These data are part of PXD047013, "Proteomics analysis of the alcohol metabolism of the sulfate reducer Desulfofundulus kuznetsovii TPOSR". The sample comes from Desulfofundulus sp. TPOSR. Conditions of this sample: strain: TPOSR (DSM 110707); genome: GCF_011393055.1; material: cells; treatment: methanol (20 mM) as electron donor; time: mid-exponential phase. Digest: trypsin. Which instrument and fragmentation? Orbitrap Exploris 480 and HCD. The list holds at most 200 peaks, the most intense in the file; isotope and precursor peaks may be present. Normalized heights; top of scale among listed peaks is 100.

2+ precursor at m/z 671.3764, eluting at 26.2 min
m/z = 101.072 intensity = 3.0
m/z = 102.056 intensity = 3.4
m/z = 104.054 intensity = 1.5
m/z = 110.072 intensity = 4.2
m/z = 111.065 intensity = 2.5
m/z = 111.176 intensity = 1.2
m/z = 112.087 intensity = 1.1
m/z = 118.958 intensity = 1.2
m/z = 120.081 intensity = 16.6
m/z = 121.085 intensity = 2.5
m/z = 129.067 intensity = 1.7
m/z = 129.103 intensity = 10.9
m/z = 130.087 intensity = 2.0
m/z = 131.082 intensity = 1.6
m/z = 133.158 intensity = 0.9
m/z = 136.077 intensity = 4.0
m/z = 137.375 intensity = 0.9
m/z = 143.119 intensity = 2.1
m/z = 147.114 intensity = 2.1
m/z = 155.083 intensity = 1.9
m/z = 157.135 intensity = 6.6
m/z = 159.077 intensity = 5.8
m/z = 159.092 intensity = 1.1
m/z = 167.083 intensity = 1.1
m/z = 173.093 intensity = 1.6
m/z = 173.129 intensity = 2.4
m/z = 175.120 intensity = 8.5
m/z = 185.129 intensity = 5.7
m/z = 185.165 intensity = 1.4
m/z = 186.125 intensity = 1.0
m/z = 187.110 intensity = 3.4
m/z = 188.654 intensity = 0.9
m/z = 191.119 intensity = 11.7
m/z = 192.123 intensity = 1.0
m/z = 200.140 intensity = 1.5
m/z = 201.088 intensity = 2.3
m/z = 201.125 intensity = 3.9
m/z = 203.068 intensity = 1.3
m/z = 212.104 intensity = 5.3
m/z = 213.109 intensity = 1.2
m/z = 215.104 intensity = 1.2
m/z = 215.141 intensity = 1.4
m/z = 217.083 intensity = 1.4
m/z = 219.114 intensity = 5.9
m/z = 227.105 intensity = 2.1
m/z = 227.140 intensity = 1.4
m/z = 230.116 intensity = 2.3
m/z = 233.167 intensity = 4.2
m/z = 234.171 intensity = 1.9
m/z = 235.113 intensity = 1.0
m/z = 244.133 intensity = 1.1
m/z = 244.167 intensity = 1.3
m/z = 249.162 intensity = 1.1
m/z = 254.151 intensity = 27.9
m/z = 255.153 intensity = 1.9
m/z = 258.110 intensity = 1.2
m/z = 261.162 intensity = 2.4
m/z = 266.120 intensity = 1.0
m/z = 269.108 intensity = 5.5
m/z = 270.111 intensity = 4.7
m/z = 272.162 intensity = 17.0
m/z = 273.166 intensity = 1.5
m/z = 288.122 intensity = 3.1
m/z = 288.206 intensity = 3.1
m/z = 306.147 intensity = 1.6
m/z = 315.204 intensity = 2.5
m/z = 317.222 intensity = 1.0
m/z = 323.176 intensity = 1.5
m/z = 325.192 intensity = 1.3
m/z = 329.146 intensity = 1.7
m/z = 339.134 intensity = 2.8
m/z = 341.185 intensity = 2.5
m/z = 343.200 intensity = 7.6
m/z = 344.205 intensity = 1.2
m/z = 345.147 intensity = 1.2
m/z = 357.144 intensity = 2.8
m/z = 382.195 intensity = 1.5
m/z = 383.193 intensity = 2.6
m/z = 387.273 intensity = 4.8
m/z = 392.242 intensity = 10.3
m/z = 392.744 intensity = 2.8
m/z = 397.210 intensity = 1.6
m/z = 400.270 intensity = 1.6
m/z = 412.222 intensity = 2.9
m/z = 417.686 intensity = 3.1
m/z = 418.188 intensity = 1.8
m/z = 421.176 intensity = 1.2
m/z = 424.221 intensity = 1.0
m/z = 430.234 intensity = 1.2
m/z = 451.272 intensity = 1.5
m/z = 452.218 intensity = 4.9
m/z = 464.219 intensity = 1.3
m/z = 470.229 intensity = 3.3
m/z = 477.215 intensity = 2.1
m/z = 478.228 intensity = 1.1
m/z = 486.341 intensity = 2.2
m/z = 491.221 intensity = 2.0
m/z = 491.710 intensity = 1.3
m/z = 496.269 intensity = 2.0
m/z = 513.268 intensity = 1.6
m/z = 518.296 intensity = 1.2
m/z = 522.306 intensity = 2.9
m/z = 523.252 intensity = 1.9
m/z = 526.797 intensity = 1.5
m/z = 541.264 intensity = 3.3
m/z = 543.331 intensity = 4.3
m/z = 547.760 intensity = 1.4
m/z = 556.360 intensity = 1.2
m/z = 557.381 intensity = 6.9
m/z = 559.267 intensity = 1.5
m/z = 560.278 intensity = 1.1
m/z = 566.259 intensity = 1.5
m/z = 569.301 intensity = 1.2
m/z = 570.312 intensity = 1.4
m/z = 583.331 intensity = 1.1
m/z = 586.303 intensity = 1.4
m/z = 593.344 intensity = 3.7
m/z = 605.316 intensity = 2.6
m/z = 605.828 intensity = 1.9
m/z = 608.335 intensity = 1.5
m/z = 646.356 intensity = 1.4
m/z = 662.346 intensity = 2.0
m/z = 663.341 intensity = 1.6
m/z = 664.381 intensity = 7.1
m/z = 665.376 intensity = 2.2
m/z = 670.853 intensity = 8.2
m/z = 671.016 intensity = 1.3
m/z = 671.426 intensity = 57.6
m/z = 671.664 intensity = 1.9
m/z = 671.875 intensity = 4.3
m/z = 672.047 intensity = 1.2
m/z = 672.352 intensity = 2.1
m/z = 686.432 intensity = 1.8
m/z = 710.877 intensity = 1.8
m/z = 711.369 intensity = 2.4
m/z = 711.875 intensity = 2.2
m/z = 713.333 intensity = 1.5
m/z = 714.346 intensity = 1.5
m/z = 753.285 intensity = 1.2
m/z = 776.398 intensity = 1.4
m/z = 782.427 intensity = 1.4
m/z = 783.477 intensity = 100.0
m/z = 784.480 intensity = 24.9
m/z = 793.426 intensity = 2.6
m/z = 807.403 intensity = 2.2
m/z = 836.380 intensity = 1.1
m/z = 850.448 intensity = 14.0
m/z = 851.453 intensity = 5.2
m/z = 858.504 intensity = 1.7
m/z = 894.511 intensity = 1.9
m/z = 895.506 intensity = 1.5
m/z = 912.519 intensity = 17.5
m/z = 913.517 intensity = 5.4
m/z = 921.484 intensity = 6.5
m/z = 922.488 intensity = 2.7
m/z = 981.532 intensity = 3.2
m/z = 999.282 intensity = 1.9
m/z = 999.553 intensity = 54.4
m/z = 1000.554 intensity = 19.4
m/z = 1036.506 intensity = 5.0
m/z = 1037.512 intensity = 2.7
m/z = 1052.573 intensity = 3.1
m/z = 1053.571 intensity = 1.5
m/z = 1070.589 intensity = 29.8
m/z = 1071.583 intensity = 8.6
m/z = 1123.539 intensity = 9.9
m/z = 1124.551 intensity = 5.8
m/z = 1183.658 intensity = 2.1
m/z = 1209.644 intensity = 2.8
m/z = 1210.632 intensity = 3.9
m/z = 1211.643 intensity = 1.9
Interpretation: ASLASEPEAVVLR
Assignment confidence: 99%
Competing matches: n/a
Chemical formula: C58H100N16O20
Monoisotopic mass: 1340.7300 Da
Precursor error: +6.2 ppm
Cleavages seen: 10 of 12
Observed mass: 1340.738 Da
Peptide ends: one end was not made by the enzyme
Residues whose order the peaks leave open: A1-S2, P7-E8
Fragment matches: 175.120 y1, 288.206 y2, 387.273 y3, 486.341 y4, 557.381 y5, 783.477 y7, 392.242 y7(2+), 912.519 y8, 999.553 y9, 1070.589 y10, 159.077 b2, 272.162 b3, 343.200 b4, 430.234 b5, 894.511 y8-H2O, 981.532 y9-H2O, 1052.573 y10-H2O, 526.797 y10-H2O(2+), 583.331 y11-H2O(2+), 254.151 b3-H2O, 325.192 b4-H2O, 412.222 b5-H2O, 541.264 b6-H2O, 131.082 a2, 244.167 a3, 315.204 a4, 157.135 LA-CO internal, 173.093 EA-CO internal, 173.129 SL-CO internal, 185.129 LA internal, 201.088 EA internal, 201.125 SL internal, 217.083 SE internal, 227.105 EP internal, 270.111 ASE-H2O internal, 288.122 ASE internal, 397.210 PEAV internal, 102.056 imm(E), 112.087 imm(R-NH3), 255.153 b3-H2O isotope, 273.166 b3 isotope, 344.205 b4 isotope, 392.744 y7(2+) isotope, 784.480 y7 isotope, 895.506 y8-H2O isotope, 913.517 y8 isotope, 1000.554 y9 isotope, 1053.571 y10-H2O isotope, 1071.583 y10 isotope